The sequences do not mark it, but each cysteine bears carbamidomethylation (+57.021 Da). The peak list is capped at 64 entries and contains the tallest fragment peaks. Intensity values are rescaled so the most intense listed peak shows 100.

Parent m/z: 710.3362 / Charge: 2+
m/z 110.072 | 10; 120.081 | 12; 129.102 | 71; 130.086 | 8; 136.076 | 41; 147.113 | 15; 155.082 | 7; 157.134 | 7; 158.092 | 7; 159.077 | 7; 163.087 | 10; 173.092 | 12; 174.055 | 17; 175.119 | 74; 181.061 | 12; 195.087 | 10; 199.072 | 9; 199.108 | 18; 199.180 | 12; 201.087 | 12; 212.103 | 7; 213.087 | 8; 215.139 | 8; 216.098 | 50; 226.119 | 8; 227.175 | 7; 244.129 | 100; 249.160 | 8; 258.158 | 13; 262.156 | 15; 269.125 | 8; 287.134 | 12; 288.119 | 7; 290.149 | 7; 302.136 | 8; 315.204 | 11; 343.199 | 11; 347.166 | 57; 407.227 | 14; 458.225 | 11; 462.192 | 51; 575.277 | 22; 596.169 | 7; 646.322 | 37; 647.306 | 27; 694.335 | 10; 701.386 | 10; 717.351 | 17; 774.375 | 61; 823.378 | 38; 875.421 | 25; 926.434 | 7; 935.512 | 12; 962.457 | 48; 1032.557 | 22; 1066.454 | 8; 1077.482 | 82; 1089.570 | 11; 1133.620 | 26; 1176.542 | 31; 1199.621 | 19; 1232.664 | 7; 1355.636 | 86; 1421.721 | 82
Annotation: b3 = 244.13, y11 = 1077.48, y1 = 175.12, b9 = 774.38, y3 = 347.17, y4 = 462.19, y10 = 962.46, y6 = 646.32, y12 = 1176.54, y9 = 875.42, y5 = 575.28, y7 = 717.35, b4 = 343.20, b5 = 458.23, a4 = 315.20, internal VDS = 302.14, b3-H2O = 226.12, y1-NH3 = 158.09, internal TG = 159.08, y2 = 290.15
Best candidate: SGVVDSTGAAIN[Deamidated]GDR
ID confidence: very strong
Also possible: none found
Elemental formula: C56H94N18O25; Precursor error: -4.2 ppm; Backbone bonds with an ion: 11 of 14; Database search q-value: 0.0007; Source protein: phosphoglucomutase (alpha-D-glucose-1,6-bisphosphate-dependent) (LOC100828045, A0A0Q3K268)

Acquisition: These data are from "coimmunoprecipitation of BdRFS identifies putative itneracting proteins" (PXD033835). Source organism: Brachypodium distachyon. Recorded for this sample: material: leaf; health: healthy; extract: co-immunoprecipitation eluate, in-gel trypsin digest. Digestion protease: trypsin. The instrument used was Q Exactive HF. The peak lists were processed by MaxQuant, which moves fragments of known charge to their 1+ m/z.